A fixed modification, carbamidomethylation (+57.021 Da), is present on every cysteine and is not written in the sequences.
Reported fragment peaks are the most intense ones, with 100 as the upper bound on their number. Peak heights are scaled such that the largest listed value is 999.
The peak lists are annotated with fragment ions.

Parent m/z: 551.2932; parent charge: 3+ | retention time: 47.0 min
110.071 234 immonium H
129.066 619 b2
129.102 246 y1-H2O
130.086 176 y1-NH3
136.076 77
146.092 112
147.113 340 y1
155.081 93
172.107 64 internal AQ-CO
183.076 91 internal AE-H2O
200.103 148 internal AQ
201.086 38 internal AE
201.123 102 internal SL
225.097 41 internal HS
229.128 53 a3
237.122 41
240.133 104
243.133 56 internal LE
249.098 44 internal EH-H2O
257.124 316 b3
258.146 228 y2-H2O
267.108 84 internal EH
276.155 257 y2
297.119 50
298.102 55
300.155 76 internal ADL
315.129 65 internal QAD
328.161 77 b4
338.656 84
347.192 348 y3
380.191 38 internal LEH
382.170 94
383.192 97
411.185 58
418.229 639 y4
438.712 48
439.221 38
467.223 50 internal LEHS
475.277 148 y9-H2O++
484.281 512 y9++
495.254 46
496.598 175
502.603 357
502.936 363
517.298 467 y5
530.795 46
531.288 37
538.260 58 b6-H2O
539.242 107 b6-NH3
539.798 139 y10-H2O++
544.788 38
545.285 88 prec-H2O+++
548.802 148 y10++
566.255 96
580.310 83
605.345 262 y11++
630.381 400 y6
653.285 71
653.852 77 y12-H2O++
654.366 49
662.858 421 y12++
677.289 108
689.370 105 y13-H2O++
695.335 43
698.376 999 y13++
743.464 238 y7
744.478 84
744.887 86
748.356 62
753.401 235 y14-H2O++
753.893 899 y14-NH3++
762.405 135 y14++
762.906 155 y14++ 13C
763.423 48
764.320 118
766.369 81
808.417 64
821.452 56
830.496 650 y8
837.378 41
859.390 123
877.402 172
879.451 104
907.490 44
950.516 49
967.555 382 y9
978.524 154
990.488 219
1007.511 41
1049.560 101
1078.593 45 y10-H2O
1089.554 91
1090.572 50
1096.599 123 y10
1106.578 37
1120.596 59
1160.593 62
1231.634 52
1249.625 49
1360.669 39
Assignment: GAQADLEHSLLVAAEK
Certainty: 0.99
Chemical formula: C71H118N20O25
Theoretical neutral mass: 1650.8577 Da
Mass error: +0.0 ppm
Intensity explained: 71%
Protein: Pro-opiomelanocortin (POMC, P01189)
Residues: 200-215
Measured neutral mass: 1650.858 Da

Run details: The sample analysed here came from Homo sapiens. Fragmentation technique: HCD.